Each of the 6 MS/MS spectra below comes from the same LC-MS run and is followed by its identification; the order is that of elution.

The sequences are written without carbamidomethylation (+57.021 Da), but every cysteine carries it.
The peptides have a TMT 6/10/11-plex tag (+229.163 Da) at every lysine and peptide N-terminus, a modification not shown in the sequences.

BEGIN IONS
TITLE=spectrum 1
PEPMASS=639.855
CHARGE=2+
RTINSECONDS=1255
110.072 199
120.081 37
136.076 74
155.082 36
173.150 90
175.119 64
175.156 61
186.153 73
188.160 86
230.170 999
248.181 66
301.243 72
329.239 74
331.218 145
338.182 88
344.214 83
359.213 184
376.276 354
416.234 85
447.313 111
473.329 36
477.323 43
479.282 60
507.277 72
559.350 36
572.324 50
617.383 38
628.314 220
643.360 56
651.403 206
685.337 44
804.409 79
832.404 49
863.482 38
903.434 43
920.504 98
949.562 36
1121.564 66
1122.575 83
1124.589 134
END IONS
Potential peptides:
#1 EGPDGFAK (confidence 99%)
Matched intensity: 60%
Source protein: Pyruvate carboxylase (pcxa, A0A0R4IFJ4)
Fragment ions:
- 376.276: y1 +K
- 447.313: y2 +A
- 651.403: y4 +GF
- 863.482: y6 +PD
- 920.504: y7 +G
- 359.213: b1 +E
- 416.234: b2 +G
- 628.314: b4 +PD
- 685.337: b5 +G
- 832.404: b6 +F
- 903.434: b7 +A
- 331.218: a1
- 804.409: a6
- 120.081: F immonium
- 230.170: cleaved tag

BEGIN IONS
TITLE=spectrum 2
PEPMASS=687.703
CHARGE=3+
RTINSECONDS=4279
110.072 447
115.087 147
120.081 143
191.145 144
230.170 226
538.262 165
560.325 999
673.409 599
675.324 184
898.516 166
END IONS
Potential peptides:
#1 TTQLPQFILDHYAER (confidence 90%)
Matched intensity: 91%
Source protein: ATP-dependent RNA helicase TDRD9 (tdrd9, B8A4F4)
Fragment ions:
- 538.262: y4
- 675.324: y5 +H
- 560.325: b3 +TTQ
- 673.409: b4 +L
- 898.516: b6 +PQ
- 110.072: H immonium
- 120.081: F immonium
- 230.170: cleaved tag

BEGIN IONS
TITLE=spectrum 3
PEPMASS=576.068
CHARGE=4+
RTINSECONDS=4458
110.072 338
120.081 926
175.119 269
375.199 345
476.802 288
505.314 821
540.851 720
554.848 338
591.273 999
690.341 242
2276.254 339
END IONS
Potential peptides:
#1 DKLHGVLENFVSEAER (confidence 90%)
Matched intensity: 81%
Source protein: Heat shock 70 kDa protein 4a (hspa4a, Q7ZU46)
Fragment ions:
- 175.119: y1 +R
- 375.199: y3 +AE
- 591.273: y5 +SE
- 690.341: y6 +V
- 476.802: b4^2+
- 505.314: b5^2+ +G
- 554.848: b6^2+ +V
- 110.072: H immonium
- 120.081: F immonium

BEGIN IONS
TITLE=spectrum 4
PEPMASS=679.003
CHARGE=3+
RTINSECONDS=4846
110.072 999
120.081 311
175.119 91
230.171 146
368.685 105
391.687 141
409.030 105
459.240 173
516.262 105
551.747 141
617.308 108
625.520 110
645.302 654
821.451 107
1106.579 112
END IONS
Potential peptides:
#1 NDGEHFGDISFLLGER (confidence 90%)
Matched intensity: 86%
Source protein: Potassium/sodium hyperpolarization-activated cyclic nucleotide-gated channel 2 isoform X1 (hcnl1, A0AB32TVE4)
Fragment ions:
- 175.119: y1 +R
- 821.451: y7
- 1106.579: y10 +GDI
- 459.240: b2 +ND
- 516.262: b3 +G
- 645.302: b4 +E
- 391.687: b5^2+ +H
- 617.308: a4
- 110.072: H immonium
- 120.081: F immonium
- 230.171: cleaved tag

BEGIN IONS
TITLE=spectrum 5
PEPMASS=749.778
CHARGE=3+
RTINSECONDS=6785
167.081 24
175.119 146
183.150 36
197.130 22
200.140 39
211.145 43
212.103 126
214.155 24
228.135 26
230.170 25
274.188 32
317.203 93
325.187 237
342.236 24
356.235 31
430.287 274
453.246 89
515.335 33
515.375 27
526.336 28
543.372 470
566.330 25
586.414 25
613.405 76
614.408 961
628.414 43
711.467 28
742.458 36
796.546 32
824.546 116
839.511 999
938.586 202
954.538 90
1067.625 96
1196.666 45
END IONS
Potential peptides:
#1 SLLAPLNLEIDPNIQIVR (confidence 99%)
Matched intensity: 95%
Source protein: Keratin, type II cytoskeletal 8 (krt8, Q6NWF6)
Fragment ions:
- 175.119: y1 +R
- 274.188: y2 +V
- 515.335: y4 +QI
- 628.414: y5 +I
- 742.458: y6 +N
- 839.511: y7 +P
- 954.538: y8 +D
- 1067.625: y9 +I
- 1196.666: y10 +E
- 317.203: b1 +S
- 430.287: b2 +L
- 543.372: b3 +L
- 614.408: b4 +A
- 711.467: b5 +P
- 824.546: b6 +L
- 938.586: b7 +N
- 515.375: a3
- 586.414: a4
- 796.546: a6
- 183.150: int PL-CO
- 200.140: int LN-CO
- 211.145: int PL
- 212.103: int PN
- 228.135: int LN
- 325.187: int PLN
- 453.246: int PNIQ
- 566.330: int PNIQI
- 230.170: cleaved tag

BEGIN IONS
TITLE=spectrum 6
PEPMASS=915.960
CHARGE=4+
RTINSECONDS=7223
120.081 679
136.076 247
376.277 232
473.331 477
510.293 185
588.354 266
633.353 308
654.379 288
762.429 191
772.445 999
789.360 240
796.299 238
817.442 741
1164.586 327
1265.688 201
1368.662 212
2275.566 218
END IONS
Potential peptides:
#1 NPVNYFAEVEQLAFDPSNMPPGIEPSPDK (confidence 85%)
Matched intensity: 71%
Fragment ions:
- 376.277: y1 +K
- 588.354: y3 +PD
- 772.445: y5 +PS
- 1265.688: y10
- 633.353: y10^2+
- 654.379: b4
- 817.442: b5 +Y
- 1164.586: b8 +FAE
- 120.081: F immonium
- 136.076: Y immonium

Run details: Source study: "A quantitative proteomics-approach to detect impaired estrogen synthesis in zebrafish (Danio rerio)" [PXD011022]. The analysed material came from Danio rerio. Zebrafish were exposed for 21 days to the aromatase inhibitor fadrozole at 0, 0.1, 1 and 10 µg/L in a fish short-term reproduction assay to link aromatase inhibition with reproductive effects. Liver and gonad proteomes of each sex were quantified by TMT-6plex, with the dose groups and replicates pooled into one multiplexed run per tissue. Sample conditions: material: testis; time: 21 days exposure. Proteolysis was carried out with trypsin. Source instrument: Q Exactive.